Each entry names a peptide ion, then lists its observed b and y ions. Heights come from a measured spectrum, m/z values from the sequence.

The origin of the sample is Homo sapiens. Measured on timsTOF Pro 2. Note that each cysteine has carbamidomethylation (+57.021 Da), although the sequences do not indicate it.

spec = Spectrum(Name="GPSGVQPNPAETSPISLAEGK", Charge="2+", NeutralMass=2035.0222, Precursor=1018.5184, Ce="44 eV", mz=np.array([398.203, 526.262, 604.330, 623.315, 737.358, 834.410]), rel_int=np.array([64, 88, 100, 82, 66, 24]), ion=["b5", "b6", "y6", "b7", "b8", "b9"])

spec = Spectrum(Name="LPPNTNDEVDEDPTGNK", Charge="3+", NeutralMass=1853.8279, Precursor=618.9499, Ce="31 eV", mz=np.array([258.642, 318.177, 419.225, 422.240, 487.725, 516.278, 631.305, 637.330, 752.357, 760.347, 822.853, 871.379, 875.374, 881.400, 974.443, 980.468, 1095.495]), rel_int=np.array([12, 34, 60, 42, 50, 64, 33, 32, 57, 64, 31, 25, 100, 30, 32, 21, 25]), ion=["y5^2", "y3", "y4", "b4", "y9^2", "y5", "y6", "b6", "b7", "y7", "y15^2", "y16^2", "y8", "b8", "y9", "b9", "b10"])

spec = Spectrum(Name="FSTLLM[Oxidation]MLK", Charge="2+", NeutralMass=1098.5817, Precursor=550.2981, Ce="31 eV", mz=np.array([538.273, 651.357, 764.441, 865.489, 952.521]), rel_int=np.array([45, 100, 59, 39, 46]), ion=["y4", "y5", "y6", "y7", "y8"])

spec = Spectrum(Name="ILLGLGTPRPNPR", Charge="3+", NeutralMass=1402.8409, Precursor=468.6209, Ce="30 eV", mz=np.array([386.215, 419.238, 447.749, 483.267, 532.802, 589.344, 639.369, 645.886, 736.421, 894.490]), rel_int=np.array([20, 20, 30, 18, 31, 100, 52, 70, 34, 22]), ion=["y3", "y7^2", "y8^2", "y4", "y10^2", "y11^2", "y5", "y12^2", "y6", "y8"])

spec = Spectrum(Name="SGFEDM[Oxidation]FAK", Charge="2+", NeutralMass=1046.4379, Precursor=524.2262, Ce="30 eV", mz=np.array([292.129, 365.218, 421.172, 512.254, 536.199, 627.281, 756.323, 903.392, 960.413]), rel_int=np.array([12, 18, 11, 11, 14, 100, 40, 13, 17]), ion=["b3", "y3", "b4", "y4", "b5", "y5", "y6", "y7", "y8"])

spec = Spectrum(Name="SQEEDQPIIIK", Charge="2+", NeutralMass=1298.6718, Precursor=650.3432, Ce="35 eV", mz=np.array([216.098, 260.197, 345.140, 583.418, 711.476, 717.269, 826.503, 927.405, 955.546, 1040.490, 1084.589]), rel_int=np.array([53, 66, 51, 66, 70, 67, 82, 54, 35, 32, 100]), ion=["b2", "y2", "b3", "y5", "y6", "b6", "y7", "b8", "y8", "b9", "y9"])

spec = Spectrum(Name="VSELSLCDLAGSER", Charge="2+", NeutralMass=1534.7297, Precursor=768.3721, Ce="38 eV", mz=np.array([304.162, 316.150, 391.194, 429.234, 448.215, 516.266, 519.252, 629.350, 632.336, 747.363, 907.394, 1017.492, 1020.478, 1088.529, 1107.510, 1220.594]), rel_int=np.array([48, 100, 78, 66, 56, 91, 25, 48, 36, 56, 69, 24, 48, 41, 74, 52]), ion=["y2", "b3", "y3", "b4", "y4", "b5", "y5", "b6", "y6", "y7", "y8", "b9", "y9", "b10", "y10", "y11"])

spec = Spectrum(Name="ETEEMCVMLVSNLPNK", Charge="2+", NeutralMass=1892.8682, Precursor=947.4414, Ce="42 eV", mz=np.array([358.208, 360.140, 471.293, 489.183, 585.336, 620.223, 672.367, 771.436, 780.254, 879.322, 884.520, 1015.560, 1274.660]), rel_int=np.array([96, 80, 63, 90, 71, 100, 65, 59, 86, 74, 73, 84, 48]), ion=["y3", "b3", "y4", "b4", "y5", "b5", "y6", "y7", "b6", "b7", "y8", "y9", "y11"])

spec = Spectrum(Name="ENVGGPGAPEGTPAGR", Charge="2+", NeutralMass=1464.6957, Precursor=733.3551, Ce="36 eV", mz=np.array([232.140, 244.093, 303.178, 343.161, 400.230, 457.204, 554.257, 558.299, 611.278, 682.315, 687.342, 779.368, 784.395, 855.432, 912.453, 1009.506, 1066.480, 1066.528, 1123.549, 1222.617]), rel_int=np.array([100, 61, 65, 55, 84, 74, 45, 48, 23, 50, 57, 54, 47, 34, 39, 52, 47, 30, 32, 32]), ion=["y2", "b2", "y3", "b3", "y4", "b5", "b6", "y6", "b7", "b8", "y7", "b9", "y8", "y9", "y10", "y11", "b12", "y12", "y13", "y14"])

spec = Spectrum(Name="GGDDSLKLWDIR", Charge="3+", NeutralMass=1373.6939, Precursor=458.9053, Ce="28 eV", mz=np.array([230.077, 288.203, 403.230, 415.748, 472.290, 515.806, 573.319, 589.309, 630.833, 659.344, 702.393, 786.399, 830.488, 1030.604]), rel_int=np.array([33, 53, 34, 56, 37, 100, 14, 71, 33, 40, 48, 37, 25, 27]), ion=["b3", "y2", "y3", "y6^2", "y7^2", "y8^2", "y9^2", "y4", "y10^2", "y11^2", "y5", "b8", "y6", "y8"])

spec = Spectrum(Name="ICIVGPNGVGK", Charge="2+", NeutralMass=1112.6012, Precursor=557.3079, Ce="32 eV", mz=np.array([274.122, 303.203, 387.206, 571.320, 628.341, 727.410, 811.413, 840.494, 1000.524]), rel_int=np.array([63, 52, 93, 40, 53, 100, 42, 45, 44]), ion=["b2", "y3", "b3", "y6", "y7", "y8", "b8", "y9", "y10"])

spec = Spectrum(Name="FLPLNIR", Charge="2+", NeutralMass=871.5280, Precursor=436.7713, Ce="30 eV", mz=np.array([261.160, 288.203, 402.246, 515.330, 612.383, 725.467]), rel_int=np.array([3, 4, 18, 39, 100, 4]), ion=["b2", "y2", "y3", "y4", "y5", "y6"])

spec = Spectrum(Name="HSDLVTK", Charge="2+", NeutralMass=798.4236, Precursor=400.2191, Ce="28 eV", mz=np.array([248.160, 340.125, 347.229, 453.209, 460.313, 552.278, 575.340, 653.325, 662.372]), rel_int=np.array([43, 44, 37, 90, 29, 45, 16, 24, 100]), ion=["y2", "b3", "y3", "b4", "y4", "b5", "y5", "b6", "y6"])

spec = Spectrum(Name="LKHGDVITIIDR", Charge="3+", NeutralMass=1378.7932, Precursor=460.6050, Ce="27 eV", mz=np.array([242.186, 325.685, 382.227, 403.230, 432.751, 489.293, 516.314, 551.294, 569.814, 617.362, 650.362, 730.446, 763.446, 864.494, 1001.563]), rel_int=np.array([20, 37, 28, 47, 18, 14, 33, 28, 37, 100, 36, 27, 21, 39, 17]), ion=["b2", "b6^2", "b7^2", "y3", "b8^2", "b9^2", "y4", "b5", "y10^2", "y5", "b6", "y6", "b7", "b8", "y9"])